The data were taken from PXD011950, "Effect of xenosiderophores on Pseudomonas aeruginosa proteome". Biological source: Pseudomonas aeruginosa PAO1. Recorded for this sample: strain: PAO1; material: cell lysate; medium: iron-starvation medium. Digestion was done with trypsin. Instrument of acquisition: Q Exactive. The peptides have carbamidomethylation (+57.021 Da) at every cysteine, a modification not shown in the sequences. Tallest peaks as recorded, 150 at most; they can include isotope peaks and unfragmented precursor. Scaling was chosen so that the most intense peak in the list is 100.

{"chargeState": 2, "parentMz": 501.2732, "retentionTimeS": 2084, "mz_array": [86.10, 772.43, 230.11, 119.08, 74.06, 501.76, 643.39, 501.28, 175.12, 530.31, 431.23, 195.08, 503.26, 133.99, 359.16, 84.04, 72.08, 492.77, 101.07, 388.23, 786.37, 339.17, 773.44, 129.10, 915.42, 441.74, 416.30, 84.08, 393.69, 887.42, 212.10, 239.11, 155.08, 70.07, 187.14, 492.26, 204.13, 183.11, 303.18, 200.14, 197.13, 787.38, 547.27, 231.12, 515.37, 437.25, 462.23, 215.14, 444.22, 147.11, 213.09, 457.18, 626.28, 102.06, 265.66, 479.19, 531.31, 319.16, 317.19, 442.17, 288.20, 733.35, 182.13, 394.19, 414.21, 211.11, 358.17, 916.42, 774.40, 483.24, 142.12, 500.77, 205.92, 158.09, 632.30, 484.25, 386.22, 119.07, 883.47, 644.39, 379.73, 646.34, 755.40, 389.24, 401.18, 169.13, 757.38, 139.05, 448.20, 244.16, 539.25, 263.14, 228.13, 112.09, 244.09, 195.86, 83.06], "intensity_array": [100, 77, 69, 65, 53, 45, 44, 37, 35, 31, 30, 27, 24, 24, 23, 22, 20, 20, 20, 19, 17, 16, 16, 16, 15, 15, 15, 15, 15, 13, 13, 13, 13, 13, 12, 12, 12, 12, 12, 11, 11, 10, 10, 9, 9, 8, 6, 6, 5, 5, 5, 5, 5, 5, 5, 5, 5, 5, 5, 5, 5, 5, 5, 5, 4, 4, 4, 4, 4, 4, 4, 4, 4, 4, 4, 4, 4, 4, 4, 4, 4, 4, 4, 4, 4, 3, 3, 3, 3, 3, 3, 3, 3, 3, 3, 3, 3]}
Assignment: TQELVQQR (99%)
Chemical formula: C41H72N14O15 | Monoisotopic mass: 1000.5302 Da | Error: +1.7 ppm | Intensity explained: 49% | Cleavages seen: 6 of 7 | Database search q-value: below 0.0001 | Source protein: Probable chemotaxis transducer (PA4633, Q9HVF8) | Organism: Pseudomonas aeruginosa | Measured neutral mass: 1000.532 Da | Residues the ladder does not order: T1-Q2
Annotated peaks: 86.10 immonium L/I, 772.43 y6, 230.11 b2, 74.06 a1, 643.39 y5, 175.12 y1, 530.31 y4, 431.23 y3, 359.16 b3, 84.04 immonium E-H2O, 72.08 immonium V, 101.07 immonium Q, 773.44 y6 M+1, 441.74 y7-H2O++, 212.10 b2-H2O, 492.26 precursor-H2O++, 303.18 y2, 200.14 VQ-CO internal, 231.12 b2 M+1, 213.09 b2-NH3, 102.06 immonium E, 531.31 y4 M+1, 414.21 y3-NH3, 158.09 y1-NH3, 883.47 y7-NH3, 644.39 y5 M+1, 755.40 y6-NH3, 228.13 VQ internal, 112.09 immonium R-NH3